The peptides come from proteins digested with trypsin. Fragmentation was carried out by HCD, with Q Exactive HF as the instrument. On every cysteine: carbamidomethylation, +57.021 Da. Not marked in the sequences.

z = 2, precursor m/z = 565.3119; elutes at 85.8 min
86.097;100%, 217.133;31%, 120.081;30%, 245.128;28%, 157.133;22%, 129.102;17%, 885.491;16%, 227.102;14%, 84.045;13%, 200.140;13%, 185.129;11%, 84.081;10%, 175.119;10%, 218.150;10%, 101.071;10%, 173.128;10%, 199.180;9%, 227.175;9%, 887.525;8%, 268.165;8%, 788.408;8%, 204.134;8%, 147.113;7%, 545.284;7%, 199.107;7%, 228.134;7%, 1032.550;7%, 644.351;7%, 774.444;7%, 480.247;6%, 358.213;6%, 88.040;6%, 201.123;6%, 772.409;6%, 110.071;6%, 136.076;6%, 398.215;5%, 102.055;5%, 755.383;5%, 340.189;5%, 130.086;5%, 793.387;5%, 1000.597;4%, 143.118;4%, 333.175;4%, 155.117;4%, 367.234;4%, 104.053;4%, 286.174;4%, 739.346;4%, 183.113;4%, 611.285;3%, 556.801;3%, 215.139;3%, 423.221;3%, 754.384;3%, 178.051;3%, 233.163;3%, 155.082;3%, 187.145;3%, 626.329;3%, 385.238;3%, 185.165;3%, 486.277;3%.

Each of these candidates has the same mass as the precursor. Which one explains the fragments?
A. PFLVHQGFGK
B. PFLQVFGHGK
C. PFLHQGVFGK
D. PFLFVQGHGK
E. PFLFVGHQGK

PFLQVFGHGK, listed as B.

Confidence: 0.99
Fragment annotation:
L/I immonium 86.097
a(2) 217.133
F immonium 120.081
b(2) 245.128
y(1)-H2O 129.102
y(8) 885.491
Q-NH3 immonium 84.045
internal-QV-CO 200.140
K-NH3 immonium 84.081
Q immonium 101.071
y(2) 204.134
y(1) 147.113
y(5) 545.284
internal-QV 228.134
y(9) 1032.550
y(6) 644.351
b(3) 358.213
y(7) 772.409
H immonium 110.071
y(4) 398.215
y(7)-NH3 755.383
y(1)-NH3 130.086
p-NH3 2+ 556.801
b(4) 486.277